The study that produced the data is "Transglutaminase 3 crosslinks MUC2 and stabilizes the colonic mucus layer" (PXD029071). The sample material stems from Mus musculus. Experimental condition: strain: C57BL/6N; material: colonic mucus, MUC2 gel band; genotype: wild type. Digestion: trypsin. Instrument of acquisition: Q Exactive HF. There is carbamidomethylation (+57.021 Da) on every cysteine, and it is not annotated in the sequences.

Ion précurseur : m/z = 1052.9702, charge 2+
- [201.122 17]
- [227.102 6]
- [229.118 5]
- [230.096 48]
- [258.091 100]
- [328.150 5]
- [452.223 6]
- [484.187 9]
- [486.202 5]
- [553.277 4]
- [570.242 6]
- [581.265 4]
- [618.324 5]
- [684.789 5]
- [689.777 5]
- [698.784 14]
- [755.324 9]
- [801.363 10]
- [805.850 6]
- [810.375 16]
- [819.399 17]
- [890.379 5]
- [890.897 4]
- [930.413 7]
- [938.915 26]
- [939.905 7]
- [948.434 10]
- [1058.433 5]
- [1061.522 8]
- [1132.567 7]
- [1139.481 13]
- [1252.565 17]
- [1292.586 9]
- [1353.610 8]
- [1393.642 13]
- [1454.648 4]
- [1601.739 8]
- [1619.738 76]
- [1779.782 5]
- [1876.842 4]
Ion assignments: [(618.324, "y5"), (819.399, "y8"), (948.434, "y9"), (1061.522, "y10"), (1132.567, "y11"), (1292.586, "y12"), (1393.642, "y13"), (1619.738, "y15"), (810.375, "y15++"), (1779.782, "y16"), (890.379, "y16++"), (1876.842, "y17"), (938.915, "y17++"), (229.118, "b2"), (486.202, "b4"), (930.413, "y9-H2O"), (1601.739, "y15-H2O"), (801.363, "y15-H2O++"), (1139.481, "b10-H2O"), (201.122, "a2"), (227.102, "internal-PE"), (230.096, "internal-PC-CO"), (258.091, "internal-PC"), (328.150, "internal-PET"), (484.187, "internal-PCPE")]
Best hit: DLPCPETCALEGGSHITTF, 0.99
Elemental formula: C89H137N23O32S2 | Calculated monoisotopic mass: 2103.9241 Da | Error: +0.8 ppm | Bonds covered: 10 of 18 | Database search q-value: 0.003 | Protein match: Mucin-2 (Muc2, Q80Z19) | Termini: one end was not made by the enzyme